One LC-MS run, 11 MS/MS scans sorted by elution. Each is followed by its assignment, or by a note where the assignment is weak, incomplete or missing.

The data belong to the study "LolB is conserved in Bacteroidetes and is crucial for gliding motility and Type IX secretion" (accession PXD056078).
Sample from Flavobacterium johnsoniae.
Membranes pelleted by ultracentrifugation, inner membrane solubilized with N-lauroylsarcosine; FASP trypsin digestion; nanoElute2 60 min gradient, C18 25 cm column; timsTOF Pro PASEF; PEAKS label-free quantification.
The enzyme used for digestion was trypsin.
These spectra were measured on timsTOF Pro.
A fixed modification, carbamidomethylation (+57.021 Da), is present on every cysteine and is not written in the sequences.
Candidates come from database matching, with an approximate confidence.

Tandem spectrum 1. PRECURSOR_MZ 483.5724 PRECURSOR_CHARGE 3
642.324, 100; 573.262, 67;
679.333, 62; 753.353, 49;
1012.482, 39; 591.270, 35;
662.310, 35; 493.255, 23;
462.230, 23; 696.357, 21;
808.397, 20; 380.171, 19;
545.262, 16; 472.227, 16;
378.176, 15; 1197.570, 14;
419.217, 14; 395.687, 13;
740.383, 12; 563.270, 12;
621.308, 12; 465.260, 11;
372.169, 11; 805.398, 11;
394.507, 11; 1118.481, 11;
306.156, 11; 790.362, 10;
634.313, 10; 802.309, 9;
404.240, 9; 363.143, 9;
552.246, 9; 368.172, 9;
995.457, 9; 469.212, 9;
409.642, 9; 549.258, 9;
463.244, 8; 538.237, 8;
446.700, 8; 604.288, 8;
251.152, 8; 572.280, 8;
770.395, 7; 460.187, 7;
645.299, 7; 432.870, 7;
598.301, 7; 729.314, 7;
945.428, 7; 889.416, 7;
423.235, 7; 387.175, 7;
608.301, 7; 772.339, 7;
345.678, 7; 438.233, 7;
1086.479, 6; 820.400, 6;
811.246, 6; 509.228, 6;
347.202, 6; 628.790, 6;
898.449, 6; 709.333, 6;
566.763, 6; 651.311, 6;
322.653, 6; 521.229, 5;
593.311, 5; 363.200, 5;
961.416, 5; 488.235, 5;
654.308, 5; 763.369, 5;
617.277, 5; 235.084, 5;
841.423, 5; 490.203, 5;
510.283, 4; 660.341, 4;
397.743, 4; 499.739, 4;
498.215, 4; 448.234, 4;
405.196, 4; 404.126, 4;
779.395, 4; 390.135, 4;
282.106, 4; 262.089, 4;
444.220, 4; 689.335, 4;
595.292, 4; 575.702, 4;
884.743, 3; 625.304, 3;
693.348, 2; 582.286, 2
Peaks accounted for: no ion series assigned
What it could be: no reliable match

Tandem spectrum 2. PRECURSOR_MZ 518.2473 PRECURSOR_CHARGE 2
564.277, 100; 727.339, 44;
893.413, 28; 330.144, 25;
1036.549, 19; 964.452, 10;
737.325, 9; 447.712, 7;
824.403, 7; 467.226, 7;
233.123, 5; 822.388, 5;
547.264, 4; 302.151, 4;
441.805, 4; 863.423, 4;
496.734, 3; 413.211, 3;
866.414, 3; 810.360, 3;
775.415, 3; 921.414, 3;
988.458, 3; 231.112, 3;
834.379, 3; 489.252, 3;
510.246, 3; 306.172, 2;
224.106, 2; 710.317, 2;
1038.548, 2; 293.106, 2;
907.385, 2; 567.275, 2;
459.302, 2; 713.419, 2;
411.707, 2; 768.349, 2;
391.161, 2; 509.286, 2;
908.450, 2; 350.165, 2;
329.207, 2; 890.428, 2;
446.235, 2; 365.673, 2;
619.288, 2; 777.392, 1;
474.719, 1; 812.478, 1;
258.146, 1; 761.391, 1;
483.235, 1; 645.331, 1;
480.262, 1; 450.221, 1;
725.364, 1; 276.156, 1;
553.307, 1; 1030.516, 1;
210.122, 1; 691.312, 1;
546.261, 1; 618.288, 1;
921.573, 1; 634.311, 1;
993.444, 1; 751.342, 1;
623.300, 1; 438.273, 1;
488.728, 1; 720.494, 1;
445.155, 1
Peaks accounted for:
ion	m/z
y3	467.23
y4	564.28
y5	727.34
y6	824.40
y7	893.41
y8	964.45
y4-H2O	546.26
y5-NH3	710.32
int. S[Dehydrated]PY	330.14
What it could be:
  AAS[Dehydrated]PYPYER (0.90)
Mods: dehydration on S3
Mass error: -2.0 ppm
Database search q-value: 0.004

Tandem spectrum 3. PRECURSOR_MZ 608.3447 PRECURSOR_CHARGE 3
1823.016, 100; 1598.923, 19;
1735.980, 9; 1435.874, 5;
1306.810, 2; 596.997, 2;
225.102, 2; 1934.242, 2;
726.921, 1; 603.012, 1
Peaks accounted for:
ion	m/z
y12	1306.81
y13	1435.87
y14	1598.92
y15	1735.98
b2	225.10
precursor	1823.02
What it could be:
  SHYEAPIRKPLVIGDK (0.85)
Mods: none
Mass error: +1.2 ppm
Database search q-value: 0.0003

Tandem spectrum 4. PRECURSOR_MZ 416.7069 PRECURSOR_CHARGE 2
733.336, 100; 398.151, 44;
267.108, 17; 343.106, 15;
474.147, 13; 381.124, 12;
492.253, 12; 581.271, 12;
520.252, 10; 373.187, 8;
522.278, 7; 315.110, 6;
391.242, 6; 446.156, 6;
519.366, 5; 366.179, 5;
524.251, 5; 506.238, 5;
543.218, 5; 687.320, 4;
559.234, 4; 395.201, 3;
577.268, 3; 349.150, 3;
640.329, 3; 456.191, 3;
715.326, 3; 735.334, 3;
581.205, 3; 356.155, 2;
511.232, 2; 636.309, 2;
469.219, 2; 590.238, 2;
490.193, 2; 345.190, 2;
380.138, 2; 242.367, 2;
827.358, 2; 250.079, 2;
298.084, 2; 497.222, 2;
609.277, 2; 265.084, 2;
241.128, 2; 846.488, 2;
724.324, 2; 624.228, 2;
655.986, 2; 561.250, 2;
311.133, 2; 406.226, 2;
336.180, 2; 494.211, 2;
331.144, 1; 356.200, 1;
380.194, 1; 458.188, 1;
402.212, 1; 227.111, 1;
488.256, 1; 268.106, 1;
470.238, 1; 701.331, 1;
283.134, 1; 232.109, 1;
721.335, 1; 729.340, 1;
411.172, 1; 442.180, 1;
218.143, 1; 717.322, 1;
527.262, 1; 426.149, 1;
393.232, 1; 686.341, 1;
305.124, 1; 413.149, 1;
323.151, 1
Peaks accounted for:
ion	m/z
y3	391.24
y4	522.28
y6	636.31
y7	733.34
b4	311.13
b5	442.18
y7-H2O	715.33
int. D[Dehydrated]GGM	343.11
What it could be:
  VD[Dehydrated]GGMMLK (0.85)
Mods: dehydration on D2
Mass error: +1.2 ppm
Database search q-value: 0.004

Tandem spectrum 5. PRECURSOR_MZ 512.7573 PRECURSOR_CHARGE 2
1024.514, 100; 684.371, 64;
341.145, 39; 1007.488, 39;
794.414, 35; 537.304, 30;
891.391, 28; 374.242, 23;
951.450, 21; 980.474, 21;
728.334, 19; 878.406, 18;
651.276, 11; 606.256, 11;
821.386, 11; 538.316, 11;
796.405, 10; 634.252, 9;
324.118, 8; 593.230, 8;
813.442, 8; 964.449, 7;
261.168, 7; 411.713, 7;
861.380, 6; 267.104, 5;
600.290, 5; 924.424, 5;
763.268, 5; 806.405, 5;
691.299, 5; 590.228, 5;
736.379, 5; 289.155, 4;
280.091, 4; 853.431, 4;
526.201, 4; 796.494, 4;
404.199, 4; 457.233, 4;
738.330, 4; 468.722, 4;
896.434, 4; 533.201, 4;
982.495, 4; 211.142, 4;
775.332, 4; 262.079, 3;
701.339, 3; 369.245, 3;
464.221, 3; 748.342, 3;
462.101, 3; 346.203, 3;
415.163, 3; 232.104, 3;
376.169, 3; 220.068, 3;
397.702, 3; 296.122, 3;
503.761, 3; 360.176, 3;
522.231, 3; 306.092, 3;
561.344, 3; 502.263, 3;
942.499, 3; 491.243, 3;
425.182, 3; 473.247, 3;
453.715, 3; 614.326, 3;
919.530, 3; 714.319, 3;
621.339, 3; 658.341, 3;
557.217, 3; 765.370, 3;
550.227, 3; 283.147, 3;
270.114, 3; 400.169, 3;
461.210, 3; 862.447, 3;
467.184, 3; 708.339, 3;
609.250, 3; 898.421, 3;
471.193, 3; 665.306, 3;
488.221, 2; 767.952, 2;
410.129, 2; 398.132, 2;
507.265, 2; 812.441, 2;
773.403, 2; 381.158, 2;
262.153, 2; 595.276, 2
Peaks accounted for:
ion	m/z
y4	374.24
y5	537.30
y6	684.37
y7	812.44
b3	341.15
b4	488.22
b5	651.28
b7	821.39
b8	878.41
b3-NH3	324.12
b4-NH3	471.19
b5-NH3	634.25
b8-NH3	861.38
precursor-H2O++	503.76
precursor	1024.51
What it could be:
  T[Dehydrated]EQFYLGGK (0.60)
  TE[Dehydrated]QFYLGGK (0.30)
The peaks do not settle the modification site.

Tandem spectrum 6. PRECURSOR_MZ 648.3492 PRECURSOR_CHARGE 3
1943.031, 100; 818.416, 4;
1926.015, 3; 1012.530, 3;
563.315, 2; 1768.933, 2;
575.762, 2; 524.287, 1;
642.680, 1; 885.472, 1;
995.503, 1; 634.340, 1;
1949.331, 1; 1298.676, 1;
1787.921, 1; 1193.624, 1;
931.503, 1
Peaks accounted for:
ion	m/z
y8	1012.53
y9++	563.32
b8	818.42
b9	931.50
b16	1768.93
y8-NH3	995.50
precursor-NH3+++	642.68
precursor	1943.03
What it could be:
  RVGGATFQ[Deamidated]IPMQIRPDR (0.55)

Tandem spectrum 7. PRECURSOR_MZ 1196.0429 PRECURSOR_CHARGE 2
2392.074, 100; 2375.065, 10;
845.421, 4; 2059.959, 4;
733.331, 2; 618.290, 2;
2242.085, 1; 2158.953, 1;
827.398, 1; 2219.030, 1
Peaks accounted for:
ion	m/z
b6	618.29
b8	845.42
b8-H2O	827.40
What it could be:
  SSGTWVNLGNYDTYTDDLQNK (0.60)

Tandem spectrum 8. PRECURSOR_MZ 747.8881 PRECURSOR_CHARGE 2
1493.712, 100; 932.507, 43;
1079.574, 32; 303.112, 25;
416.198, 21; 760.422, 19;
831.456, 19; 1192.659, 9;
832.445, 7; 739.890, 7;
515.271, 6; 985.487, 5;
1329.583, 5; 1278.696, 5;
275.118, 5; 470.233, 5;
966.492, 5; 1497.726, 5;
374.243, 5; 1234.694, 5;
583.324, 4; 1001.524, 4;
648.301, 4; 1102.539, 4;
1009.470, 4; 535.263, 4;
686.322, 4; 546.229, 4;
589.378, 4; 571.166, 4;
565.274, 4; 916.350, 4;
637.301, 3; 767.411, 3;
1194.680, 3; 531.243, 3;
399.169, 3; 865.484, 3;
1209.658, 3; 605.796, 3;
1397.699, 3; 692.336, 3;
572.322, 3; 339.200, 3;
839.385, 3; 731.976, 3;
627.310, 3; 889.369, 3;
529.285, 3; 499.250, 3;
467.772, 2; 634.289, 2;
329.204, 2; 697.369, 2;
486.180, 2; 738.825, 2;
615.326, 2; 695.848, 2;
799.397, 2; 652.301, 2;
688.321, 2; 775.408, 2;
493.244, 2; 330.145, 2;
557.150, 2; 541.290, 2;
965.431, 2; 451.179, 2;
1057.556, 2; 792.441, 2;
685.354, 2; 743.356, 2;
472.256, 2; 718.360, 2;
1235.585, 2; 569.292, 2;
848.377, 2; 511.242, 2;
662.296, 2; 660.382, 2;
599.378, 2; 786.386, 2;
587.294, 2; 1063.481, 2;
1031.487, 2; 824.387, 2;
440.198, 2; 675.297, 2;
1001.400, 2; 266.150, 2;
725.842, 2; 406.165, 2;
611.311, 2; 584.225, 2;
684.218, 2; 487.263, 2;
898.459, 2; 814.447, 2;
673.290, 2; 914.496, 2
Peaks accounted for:
ion	m/z
y3	374.24
y7	760.42
y8	831.46
y9	932.51
y10	1079.57
y11	1192.66
b3	303.11
b4	416.20
b12	1235.59
y9-H2O	914.50
b4-NH3	399.17
a3	275.12
What it could be:
  NGMLFTAN[Deamidated]GTINIK (0.85)
Mods: deamidation on N8
Mass error: +4.6 ppm
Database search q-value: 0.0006

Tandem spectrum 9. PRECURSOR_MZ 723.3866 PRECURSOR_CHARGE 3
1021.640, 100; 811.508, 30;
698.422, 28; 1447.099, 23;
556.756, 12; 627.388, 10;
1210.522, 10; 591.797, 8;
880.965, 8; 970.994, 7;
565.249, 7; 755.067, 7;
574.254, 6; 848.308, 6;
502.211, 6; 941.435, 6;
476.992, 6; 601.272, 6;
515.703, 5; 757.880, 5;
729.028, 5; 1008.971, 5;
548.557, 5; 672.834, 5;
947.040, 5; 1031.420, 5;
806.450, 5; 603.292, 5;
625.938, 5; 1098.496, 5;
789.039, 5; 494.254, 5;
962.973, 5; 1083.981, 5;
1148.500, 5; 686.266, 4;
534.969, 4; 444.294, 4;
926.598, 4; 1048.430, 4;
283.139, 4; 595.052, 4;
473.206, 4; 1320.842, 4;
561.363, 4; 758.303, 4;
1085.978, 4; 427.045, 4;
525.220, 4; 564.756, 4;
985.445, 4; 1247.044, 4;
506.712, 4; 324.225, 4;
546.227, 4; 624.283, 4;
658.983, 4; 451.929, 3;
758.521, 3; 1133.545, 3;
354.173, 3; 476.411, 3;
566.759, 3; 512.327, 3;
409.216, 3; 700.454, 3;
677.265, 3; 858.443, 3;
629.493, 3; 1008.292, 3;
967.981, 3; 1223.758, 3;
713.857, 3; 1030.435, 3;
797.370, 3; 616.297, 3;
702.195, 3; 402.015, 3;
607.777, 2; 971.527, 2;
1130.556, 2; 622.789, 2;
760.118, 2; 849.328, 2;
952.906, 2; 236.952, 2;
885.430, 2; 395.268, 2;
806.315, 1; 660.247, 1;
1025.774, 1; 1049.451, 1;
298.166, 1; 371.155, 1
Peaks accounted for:
ion	m/z
y5	627.39
y6	698.42
y7	811.51
y9	1021.64
y12	1320.84
b8	848.31
b10	1048.43
b11++	574.25
b12++	622.79
y4-H2O	512.33
b10-H2O	1030.44
b10-NH3	1031.42
b11-H2O++	565.25
int. PILA	395.27
What it could be:
  DKN[Deamidated]GCGNTVTVPILAPLELR (0.60)
  DKNGCGN[Deamidated]TVTVPILAPLELR (0.15)
The peaks do not settle the modification site.

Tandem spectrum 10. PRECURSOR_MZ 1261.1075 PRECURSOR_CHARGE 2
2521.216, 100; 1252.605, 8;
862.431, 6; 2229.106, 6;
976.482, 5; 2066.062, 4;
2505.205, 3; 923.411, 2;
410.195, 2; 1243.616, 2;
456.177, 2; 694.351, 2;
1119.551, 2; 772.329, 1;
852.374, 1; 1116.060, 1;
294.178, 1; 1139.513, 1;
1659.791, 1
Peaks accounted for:
ion	m/z
y2	294.18
y6	694.35
y8	862.43
y9	976.48
y11	1252.61
y19	2066.06
y20	2229.11
b3	456.18
b14	1659.79
b7-H2O	852.37
b8-H2O	923.41
precursor	2521.22
What it could be:
  EYYLN[Deamidated]SVANTIYLNPAGDLDFK (0.80)

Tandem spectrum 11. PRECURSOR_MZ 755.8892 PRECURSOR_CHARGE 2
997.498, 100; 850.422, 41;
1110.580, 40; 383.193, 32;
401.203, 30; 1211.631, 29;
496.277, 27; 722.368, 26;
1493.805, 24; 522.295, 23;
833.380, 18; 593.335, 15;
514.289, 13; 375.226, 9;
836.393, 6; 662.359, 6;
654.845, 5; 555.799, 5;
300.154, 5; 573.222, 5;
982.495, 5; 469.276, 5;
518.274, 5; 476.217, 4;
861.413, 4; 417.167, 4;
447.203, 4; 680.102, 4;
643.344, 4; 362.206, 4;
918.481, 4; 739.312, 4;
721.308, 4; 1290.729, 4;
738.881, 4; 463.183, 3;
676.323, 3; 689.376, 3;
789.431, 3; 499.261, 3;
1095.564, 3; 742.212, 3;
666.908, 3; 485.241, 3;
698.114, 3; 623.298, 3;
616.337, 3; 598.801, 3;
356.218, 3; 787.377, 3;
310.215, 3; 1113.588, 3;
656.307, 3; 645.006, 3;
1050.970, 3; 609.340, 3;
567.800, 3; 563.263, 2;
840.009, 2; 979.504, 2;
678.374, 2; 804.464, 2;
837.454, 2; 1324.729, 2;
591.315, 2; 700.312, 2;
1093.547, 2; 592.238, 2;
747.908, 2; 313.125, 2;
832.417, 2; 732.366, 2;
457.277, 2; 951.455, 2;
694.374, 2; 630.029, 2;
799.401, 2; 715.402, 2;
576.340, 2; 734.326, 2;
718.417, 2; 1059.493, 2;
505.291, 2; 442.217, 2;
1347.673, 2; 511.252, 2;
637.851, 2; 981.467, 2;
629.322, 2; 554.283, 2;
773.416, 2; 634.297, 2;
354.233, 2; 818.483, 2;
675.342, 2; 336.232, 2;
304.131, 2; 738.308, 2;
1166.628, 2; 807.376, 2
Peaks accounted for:
ion	m/z
y3	375.23
y4	522.30
y5	593.34
y6	722.37
y7	850.42
y8	997.50
y8++	499.26
y9	1110.58
y9++	555.80
y10	1211.63
y11	1324.73
b3	300.15
b4	401.20
b5	514.29
y7-H2O	832.42
y8-H2O	979.50
y9-NH3	1093.55
y12-H2O++	689.38
b4-H2O	383.19
b5-H2O	496.28
b6-H2O	643.34
b12-NH3	1347.67
int. TLF	362.21
int. Q[Deamidated]AFD	463.18
int. FQQ[Deamidated]A	476.22
What it could be:
  DALTLFQQ[Deamidated]AFDLK (0.95)
Mods: deamidation on Q8
Mass error: -5.1 ppm
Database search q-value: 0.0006